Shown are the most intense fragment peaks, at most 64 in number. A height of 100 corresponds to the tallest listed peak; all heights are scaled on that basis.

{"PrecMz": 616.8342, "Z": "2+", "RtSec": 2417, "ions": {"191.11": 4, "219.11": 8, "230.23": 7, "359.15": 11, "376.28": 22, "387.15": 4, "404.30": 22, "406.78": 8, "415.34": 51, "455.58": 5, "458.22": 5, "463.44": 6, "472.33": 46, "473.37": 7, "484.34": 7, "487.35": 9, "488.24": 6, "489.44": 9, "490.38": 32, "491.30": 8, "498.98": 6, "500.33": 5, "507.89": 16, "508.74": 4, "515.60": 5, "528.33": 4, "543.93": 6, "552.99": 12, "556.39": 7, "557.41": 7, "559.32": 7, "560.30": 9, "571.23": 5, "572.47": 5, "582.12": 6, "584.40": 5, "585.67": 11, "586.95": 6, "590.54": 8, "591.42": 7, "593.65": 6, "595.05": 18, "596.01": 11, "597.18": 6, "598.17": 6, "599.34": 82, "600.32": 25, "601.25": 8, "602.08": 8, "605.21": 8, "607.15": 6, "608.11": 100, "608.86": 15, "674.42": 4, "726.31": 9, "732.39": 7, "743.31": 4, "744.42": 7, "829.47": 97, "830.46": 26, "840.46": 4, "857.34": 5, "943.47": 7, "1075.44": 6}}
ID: FAANPNQNK(tmt)
Conf.: high, 99%
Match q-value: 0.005; From protein: ELAV-like protein 1 (ELAVL1, Q15717); Protein's organism: Homo sapiens; Observed mass: 1231.654 Da; Order not fixed by the main ion series: F1-A2, N6-Q7
What each peak is: 191.11 [a2+], 219.11 [b2+], 376.28 [y1+], 387.15 [b4-NH3+], 404.30 [b4+], 415.34 [y5++], 472.33 [y2-H2O+ or y6++], 490.38 [y2+], 491.30 [y2+ 13C], 507.89 [y7++], 598.17 [b6-NH3+], 608.11 [prec-H2O++], 726.31 [b7-NH3+], 732.39 [y4+], 743.31 [b7+], 829.47 [y5+], 830.46 [y5+ 13C], 840.46 [b8-NH3+], 857.34 [b8+], 943.47 [y6+]

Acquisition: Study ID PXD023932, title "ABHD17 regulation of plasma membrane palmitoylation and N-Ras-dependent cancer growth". The origin of the sample is Homo sapiens. Sample conditions: strain: OCI-AML3; material: cells. Digestion protease: trypsin. The method of fragmentation was CID. Fragments were measured at unit resolution, so match them within 0.5 m/z.